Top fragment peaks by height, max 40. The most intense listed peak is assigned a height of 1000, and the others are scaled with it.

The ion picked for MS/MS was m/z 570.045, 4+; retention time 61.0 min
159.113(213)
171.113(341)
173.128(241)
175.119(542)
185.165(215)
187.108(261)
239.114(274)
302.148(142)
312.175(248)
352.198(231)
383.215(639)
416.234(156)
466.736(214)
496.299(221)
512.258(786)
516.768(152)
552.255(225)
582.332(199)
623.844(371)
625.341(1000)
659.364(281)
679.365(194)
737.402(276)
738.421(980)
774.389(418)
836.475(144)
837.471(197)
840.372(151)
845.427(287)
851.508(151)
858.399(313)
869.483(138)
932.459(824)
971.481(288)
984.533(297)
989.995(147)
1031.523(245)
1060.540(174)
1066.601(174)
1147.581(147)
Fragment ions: y1 +R at 175.119; y2 +H at 312.175; y3 +A at 383.215; y4 +L at 496.299; y5 +Y at 659.364; y6 +D at 774.389; y7 +A at 845.427; y8 +S at 932.459; y8^2 at 466.736; y9 +V at 1031.523; b2 +VS at 187.108; a2 at 159.113
Best hit: VSLTDRPGISGYVSADYLAHR
Match probability: 0.99
Modified residues: none
Elemental formula: C100H157N29O32
Calculated monoisotopic mass: 2276.1549 Da
Cleavages seen: 10 of 20
Protein's organism: Paracoccus denitrificans
Order not shown by the fragments: V1-S2, L3-Y12

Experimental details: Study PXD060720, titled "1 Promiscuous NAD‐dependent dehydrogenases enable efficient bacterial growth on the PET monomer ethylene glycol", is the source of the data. The sample originates from Paracoccus denitrificans SD1. Sample details: material: cells. The digestion used trypsin. Mass spectrometer Orbitrap Exploris 480, fragmentation HCD.